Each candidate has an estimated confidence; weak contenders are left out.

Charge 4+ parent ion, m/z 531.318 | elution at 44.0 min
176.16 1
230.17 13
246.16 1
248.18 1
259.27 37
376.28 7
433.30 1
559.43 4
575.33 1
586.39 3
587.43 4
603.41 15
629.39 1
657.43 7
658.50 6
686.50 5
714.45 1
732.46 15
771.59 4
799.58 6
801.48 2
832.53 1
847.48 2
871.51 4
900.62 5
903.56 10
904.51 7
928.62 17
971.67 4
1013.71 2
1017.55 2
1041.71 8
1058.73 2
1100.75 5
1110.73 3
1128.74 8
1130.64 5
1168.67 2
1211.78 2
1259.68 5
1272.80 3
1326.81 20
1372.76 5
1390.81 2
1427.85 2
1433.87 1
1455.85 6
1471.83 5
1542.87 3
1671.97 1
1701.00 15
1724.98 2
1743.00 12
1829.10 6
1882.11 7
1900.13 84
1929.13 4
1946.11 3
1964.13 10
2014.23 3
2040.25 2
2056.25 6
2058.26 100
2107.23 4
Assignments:
- 376.28: y1
- 603.41: y3
- 732.46: y4
- 847.48: y5
- 587.43: b1
- 686.50: b2
- 799.58: b3
- 928.62: b4
- 1041.71: b5
- 1128.74: b6
- 1390.81: b8
- 586.39: y3-NH3
- 714.45: y4-H2O
- 1017.55: y7-CH4SO
- 1130.64: y8-CH4SO
- 1259.68: y9-CH4SO
- 1372.76: y10-CH4SO
- 1471.83: y11-CH4SO
- 1110.73: b6-H2O
- 1211.78: b7-CH4SO
- 629.39: b7-H2O^2
- 1326.81: b8-CH4SO
- 1455.85: b9-CH4SO
- 559.43: a1
- 658.50: a2
- 771.59: a3
- 1013.71: a5
- 1100.75: a6
- 230.17: tag ion
Best candidate: (+229.16)-K(+229.16)VIELSM(+15.99)DEARK(+229.16)
Certainty: firm
Other contenders: none
Calculated mass: 2121.2436 Da
Cleavages seen: 10 of 11
Protein match: Negative regulator of genetic competence ClpC/MecB (clpC, P37571)
Location: 86-97
Measured neutral mass: 2121.243 Da
Residues the ladder does not order: A10-R11

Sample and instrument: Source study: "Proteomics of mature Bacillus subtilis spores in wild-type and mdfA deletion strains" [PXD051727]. In terms of species, the sample is from Bacillus subtilis PY79. Recorded for this sample: strain: PY79; material: mature spores; extract: high pH reversed-phase peptide fraction; fraction: 5. Digestion: trypsin. The mass spectrometer used for acquisition was Orbitrap Fusion.